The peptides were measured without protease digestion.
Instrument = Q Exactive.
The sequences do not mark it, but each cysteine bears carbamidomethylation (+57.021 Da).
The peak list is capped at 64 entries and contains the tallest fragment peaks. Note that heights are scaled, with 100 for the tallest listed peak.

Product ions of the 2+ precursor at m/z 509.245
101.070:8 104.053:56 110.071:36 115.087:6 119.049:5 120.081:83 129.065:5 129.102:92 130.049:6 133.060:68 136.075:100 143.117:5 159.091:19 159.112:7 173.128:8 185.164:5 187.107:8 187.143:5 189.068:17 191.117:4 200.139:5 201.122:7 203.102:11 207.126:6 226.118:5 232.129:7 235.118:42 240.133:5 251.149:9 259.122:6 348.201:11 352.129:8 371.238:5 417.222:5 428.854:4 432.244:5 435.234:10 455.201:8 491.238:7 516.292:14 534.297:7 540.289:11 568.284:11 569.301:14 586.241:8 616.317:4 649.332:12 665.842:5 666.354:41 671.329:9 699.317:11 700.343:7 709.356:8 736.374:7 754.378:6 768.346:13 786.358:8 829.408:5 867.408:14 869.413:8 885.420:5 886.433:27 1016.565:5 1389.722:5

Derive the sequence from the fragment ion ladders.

Converting the precursor at m/z 509.245 (2+) to neutral mass gives 1016.475 Da.

y fragments, read from the C-terminus, starting with one water and one proton (19.018):
y1 133.060: +114.042 = N
y2 232.129: +99.069 = V
y4 432.244: +200.115 = a mass that would fit L/I + S, or T + V
y5 569.301: +137.057 = H
y6 666.354: +97.053 = P
y7 829.408: +163.054 = Y
y8 886.433: +57.025 = G
Mass difference, last y ion to MH+: 131.05 = M

We read the b series from the N-terminus, starting from a proton (1.007):
b2 189.068: +188.061 = a mass that would fit G + M, or S + T
b3 352.129: +163.061 = Y
b5 586.241: +234.112 = a mass that would fit A + Y, or F + S, or H + P
b6 699.317: +113.076 = L/I
b7 786.358: +87.041 = S
b8 885.420: +99.062 = V
From: last b ion; to: whole peptide (MH+ - H2O); difference: 114.05 = N

This spectrum was matched to MGYPHISVN, which has a computed mass of 1016.475 Da. The mass differences alone cannot distinguish L from I.

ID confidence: very strong, 99%
Fragment annotation: immonium M 104.053, immonium H 110.071, y1+ 133.060, immonium Y 136.075, internal SV-CO 159.112, internal IS-CO 173.128, internal SV 187.107, b2+ 189.068, internal IS 201.122, y2+ 232.129, internal PH 235.118, internal HI 251.149, internal PHI 348.201, b3+ 352.129, y4+ 432.244, internal PHIS 435.234, internal GYPH 455.201, internal PHISV 534.297, y5+ 569.301, b5+ 586.241, y6-NH3+ 649.332, y6+ 666.354, a6+ 671.329, b6+ 699.317, b7-H2O+ 768.346, b7+ 786.358, y7+ 829.408, b8-H2O+ 867.408, y8-NH3+ 869.413, b8+ 885.420, y8+ 886.433